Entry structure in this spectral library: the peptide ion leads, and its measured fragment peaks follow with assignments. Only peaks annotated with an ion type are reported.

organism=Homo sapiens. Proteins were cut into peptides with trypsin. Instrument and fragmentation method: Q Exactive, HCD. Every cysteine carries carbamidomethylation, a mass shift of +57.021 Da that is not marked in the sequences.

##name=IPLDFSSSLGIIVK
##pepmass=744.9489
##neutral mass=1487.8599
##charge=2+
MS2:
#1 1278.7521	53 y12
#2 1165.6680	75 y11
#3 1130.6151	21 b11
#4 1050.6376	43 y10
#5 1017.5200	30 b10
#6 903.5676	48 y9
#7 816.5332	31 y8
#8 688.4032	84 y13 2+
#9 473.2442	19 int(PLDF)
#10 439.2572	19 b4
#11 359.2686	26 y3
#12 326.1749	64 int(PLD)
#13 246.1834	37 y2
#14 211.1468	87 b2
#15 183.1515	100 a2
#16 147.1165	53 y1
#17 130.0873	21 y1-NH3
#18 129.1040	62 y1-H2O
#19 120.0821	60 immonium F
Assignment confidence: firm

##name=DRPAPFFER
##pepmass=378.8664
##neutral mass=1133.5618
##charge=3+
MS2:
#1 598.3057	30 y4
#2 451.2364	56 y3
#3 440.2305	100 b4
#4 412.2379	17 a4
#5 304.1674	15 y2
#6 272.1352	11 b2
#7 269.1444	13 b5 2+
#8 226.1253	11 y3 2+
#9 175.1213	96 y1
#10 158.0940	17 y1-NH3
#11 120.0822	80 immonium F
#12 102.0561	36 immonium E
#13 88.0403	24 a1
#14 84.0455	42 immonium E-H2O
Assignment confidence: firm